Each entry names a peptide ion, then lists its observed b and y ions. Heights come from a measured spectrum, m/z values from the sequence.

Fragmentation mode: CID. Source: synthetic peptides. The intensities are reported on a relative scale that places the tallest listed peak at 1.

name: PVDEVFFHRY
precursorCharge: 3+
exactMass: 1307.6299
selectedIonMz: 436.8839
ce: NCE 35
masses: [169.595, 182.081, 197.128, 238.124, 312.155, 338.182, 385.193, 441.198, 475.241, 486.235, 499.248, 540.266, 556.762, 564.285, 606.296, 622.310, 687.335, 769.378, 868.446]
heights: [0.230, 0.200, 0.120, 0.090, 0.350, 0.110, 0.220, 0.060, 0.510, 0.030, 0.170, 0.280, 1.000, 0.110, 0.710, 0.430, 0.140, 0.130, 0.010]
ion: ["y2^2", "y1", "b2", "y3^2", "b3", "y2", "y5^2", "b4", "y3", "b8^2", "y7^2", "b5", "y8^2", "b9^2", "y9^2", "y4", "b6", "y5", "y6"]

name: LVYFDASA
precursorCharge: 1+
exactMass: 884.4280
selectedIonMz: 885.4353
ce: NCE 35
masses: [376.223, 510.219, 523.292, 638.318, 673.283, 709.356, 772.351, 796.388]
heights: [0.050, 0.160, 0.090, 0.290, 0.430, 1.000, 0.090, 0.990]
ion: ["b3", "y5", "b4", "b5", "y6", "b6", "y7", "b7"]

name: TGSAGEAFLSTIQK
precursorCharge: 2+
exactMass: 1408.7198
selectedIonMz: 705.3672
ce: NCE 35
masses: [246.108, 275.171, 317.146, 374.167, 388.255, 489.303, 503.210, 518.787, 547.298, 574.247, 576.335, 582.817, 626.333, 654.843, 689.419, 721.315, 834.399, 836.488, 907.525, 921.431, 1022.479, 1036.567, 1093.589, 1135.563, 1164.626, 1251.658, 1263.622]
heights: [0.030, 0.080, 0.040, 0.020, 0.100, 0.610, 0.130, 0.010, 0.020, 0.170, 1.000, 0.040, 0.120, 0.020, 0.670, 0.110, 0.320, 0.900, 0.870, 0.220, 0.030, 0.220, 0.500, 0.040, 0.130, 0.020, 0.120]
ion: ["b3", "y2", "b4", "b5", "y3", "y4", "b6", "y9^2", "y10^2", "b7", "y5", "y11^2", "y12^2", "y13^2", "y6", "b8", "b9", "y7", "y8", "b10", "b11", "y9", "y10", "b12", "y11", "y12", "b13"]

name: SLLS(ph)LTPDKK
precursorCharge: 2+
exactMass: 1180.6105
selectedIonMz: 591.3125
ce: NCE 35
masses: [201.123, 275.208, 294.671, 314.207, 351.213, 390.235, 434.712, 481.206, 487.287, 491.254, 518.260, 695.338, 701.419, 792.390, 868.418, 907.417, 981.502, 1035.512]
heights: [0.230, 0.610, 0.030, 0.190, 0.020, 0.060, 0.070, 0.110, 1.000, 0.270, 0.180, 0.190, 0.230, 0.060, 0.220, 0.240, 0.120, 0.160]
ion: ["b2", "y2", "y5^2", "b3", "y6^2", "y3", "y7^2", "b4", "y4", "y8^2", "b9^2", "b6", "y6", "b7", "y7", "b8", "y8", "b9"]

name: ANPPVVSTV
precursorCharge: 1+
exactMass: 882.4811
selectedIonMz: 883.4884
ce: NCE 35
masses: [479.261, 578.330, 601.356, 665.362, 698.408, 766.409]
heights: [0.020, 0.130, 0.010, 0.060, 1.000, 0.110]
ion: ["b5", "b6", "y6", "b7", "y7", "b8"]

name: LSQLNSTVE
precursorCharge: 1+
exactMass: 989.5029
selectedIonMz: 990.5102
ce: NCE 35
masses: [329.182, 442.266, 549.251, 556.309, 643.341, 662.336, 744.389, 790.394, 843.457]
heights: [0.010, 0.020, 0.051, 0.101, 0.101, 0.061, 0.192, 0.212, 1.000]
ion: ["b3", "b4", "y5", "b5", "b6", "y6", "b7", "y7", "b8"]

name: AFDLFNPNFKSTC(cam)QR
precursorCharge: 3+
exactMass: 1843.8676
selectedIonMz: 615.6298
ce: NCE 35
masses: [219.113, 303.178, 326.148, 334.140, 447.224, 463.208, 520.751, 564.256, 569.277, 594.292, 597.801, 626.299, 641.317, 651.288, 691.841, 699.833, 756.375, 771.856, 805.388, 813.888, 835.885, 887.422]
heights: [0.100, 0.010, 0.010, 0.210, 0.150, 0.030, 0.040, 0.040, 0.020, 0.220, 0.100, 1.000, 0.070, 0.120, 0.030, 0.510, 0.410, 0.020, 0.060, 0.810, 0.010, 0.010]
ion: ["b2", "y2", "y5^2", "b3", "b4", "y3", "y8^2", "y4", "y9^2", "b5", "b10^2", "y10^2", "b11^2", "y5", "b12^2", "y11^2", "y12^2", "b13^2", "b7", "y13^2", "b14^2", "y14^2"]

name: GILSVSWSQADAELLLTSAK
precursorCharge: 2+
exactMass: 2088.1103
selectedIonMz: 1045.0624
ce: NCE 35
masses: [305.182, 371.229, 406.230, 470.297, 519.314, 557.329, 630.346, 632.398, 743.409, 745.482, 766.901, 810.417, 830.441, 874.524, 903.468, 945.562, 958.499, 960.010, 1016.552, 1029.536, 1060.589, 1131.626, 1144.563, 1215.600, 1259.684, 1344.643, 1346.716, 1457.727, 1532.796, 1570.811, 1619.828, 1683.895, 1718.896, 1784.943, 1805.928]
heights: [0.040, 0.030, 0.160, 0.040, 0.280, 0.060, 0.020, 0.140, 0.060, 0.220, 0.050, 0.040, 0.050, 0.150, 0.160, 0.170, 0.080, 0.180, 0.090, 0.120, 0.430, 0.460, 0.100, 0.040, 0.390, 0.070, 1.000, 0.060, 0.360, 0.070, 0.670, 0.060, 0.050, 0.020, 0.030]
ion: ["y3", "b4", "y4", "b5", "y5", "b6", "y12^2", "y6", "b7", "y7", "y14^2", "y15^2", "b8", "y8", "y17^2", "y9", "b9", "y18^2", "y19^2", "b10", "y10", "y11", "b11", "b12", "y12", "b13", "y13", "b14", "y14", "b15", "y15", "b16", "y16", "b17", "y17"]

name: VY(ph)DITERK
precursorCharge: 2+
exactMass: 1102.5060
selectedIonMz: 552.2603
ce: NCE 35
masses: [303.214, 343.105, 381.211, 432.257, 458.132, 479.208, 502.726, 533.304, 571.216, 646.388, 672.264, 761.415, 801.307, 957.408, 1004.445]
heights: [0.350, 0.400, 0.040, 0.210, 1.000, 0.090, 0.640, 0.710, 0.120, 0.410, 0.050, 0.720, 0.070, 0.230, 0.090]
ion: ["y2", "b2", "y6^2", "y3", "b3", "b7^2", "y7^2", "y4", "b4", "y5", "b5", "y6", "b6", "b7", "y7"]